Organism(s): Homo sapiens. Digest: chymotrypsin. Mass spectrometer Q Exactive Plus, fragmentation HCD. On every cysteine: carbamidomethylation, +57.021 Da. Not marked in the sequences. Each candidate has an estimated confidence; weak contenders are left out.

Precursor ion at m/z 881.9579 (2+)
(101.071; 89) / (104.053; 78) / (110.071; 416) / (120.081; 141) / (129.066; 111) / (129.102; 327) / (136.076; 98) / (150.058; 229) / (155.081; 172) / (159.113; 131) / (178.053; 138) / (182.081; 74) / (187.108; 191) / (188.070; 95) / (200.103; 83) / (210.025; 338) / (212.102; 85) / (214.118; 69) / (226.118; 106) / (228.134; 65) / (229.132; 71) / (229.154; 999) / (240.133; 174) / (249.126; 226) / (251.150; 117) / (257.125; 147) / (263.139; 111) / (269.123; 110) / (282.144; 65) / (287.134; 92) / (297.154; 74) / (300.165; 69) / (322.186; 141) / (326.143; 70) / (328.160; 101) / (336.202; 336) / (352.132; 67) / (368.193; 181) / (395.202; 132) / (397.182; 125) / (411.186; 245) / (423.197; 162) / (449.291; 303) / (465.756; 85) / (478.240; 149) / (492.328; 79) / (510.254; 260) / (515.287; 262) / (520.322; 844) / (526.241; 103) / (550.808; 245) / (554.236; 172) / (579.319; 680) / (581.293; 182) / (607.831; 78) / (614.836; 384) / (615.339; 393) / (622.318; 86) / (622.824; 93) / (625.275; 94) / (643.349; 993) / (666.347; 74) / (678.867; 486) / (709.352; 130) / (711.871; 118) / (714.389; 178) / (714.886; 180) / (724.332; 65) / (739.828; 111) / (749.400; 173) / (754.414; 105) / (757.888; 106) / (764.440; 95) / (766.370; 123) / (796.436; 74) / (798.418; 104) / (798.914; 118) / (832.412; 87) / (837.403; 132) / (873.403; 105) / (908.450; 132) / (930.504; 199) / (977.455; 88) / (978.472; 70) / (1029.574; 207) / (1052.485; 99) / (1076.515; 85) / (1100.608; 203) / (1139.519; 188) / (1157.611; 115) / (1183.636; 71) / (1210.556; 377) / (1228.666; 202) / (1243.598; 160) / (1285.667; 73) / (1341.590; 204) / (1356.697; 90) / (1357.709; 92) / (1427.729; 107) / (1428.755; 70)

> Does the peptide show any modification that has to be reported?
The answer is no.

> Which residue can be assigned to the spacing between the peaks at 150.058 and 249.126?
The observed gap, 99.068, agrees with the residue mass of valine (V), 99.068.

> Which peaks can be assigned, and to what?
643.349: b_14 2+, 520.322: b_5, 579.319: b_12 2+, 678.867: b_15 2+, 110.071: imm(H), 615.339: b_13 2+ isotope, 614.836: b_13 2+, 336.202: b_3, 449.291: b_4, 515.287: b_10 2+, 510.254: int. PPSEV, 411.186: int. PPSE, 550.808: b_11 2+, 150.058: y_1, 249.126: y_2, 1029.574: b_10, 1100.608: b_11, 1228.666: b_13, 930.504: b_9, 187.108: int. SV, 581.293: int. PPSEVA, 714.886: b_16 2+ isotope, 714.389: b_16 2+, 1243.598: y_14, 478.240: y_5, 257.125: int. AGAG, 322.186: int. HLA, 159.113: int. SV-CO, 798.914: b_18-H2O 2+ isotope, 251.150: int. HL, 129.066: int. AG, 1427.729: y_16, 798.418: b_18-H2O 2+, 287.134: int. GAAS, 101.071: int. AG-CO, 465.756: b_9 2+, 200.103: int. AGA, 492.328: a_5, 104.053: imm(M), 228.134: int. VAG, 282.144: int. PPS

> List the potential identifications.
VVHLAPPSEVAGAGAASVM
Estimated confidence: 99%

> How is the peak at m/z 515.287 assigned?
m/z 515.287 corresponds to b_10 2+, i.e. the first 10 residues (VVHLAPPSEV), charge 2+.

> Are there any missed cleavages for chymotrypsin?
1: after L4.

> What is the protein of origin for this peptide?
Phospholipase A and acyltransferase 3 (PLAAT3, P53816), residues 33 to 51.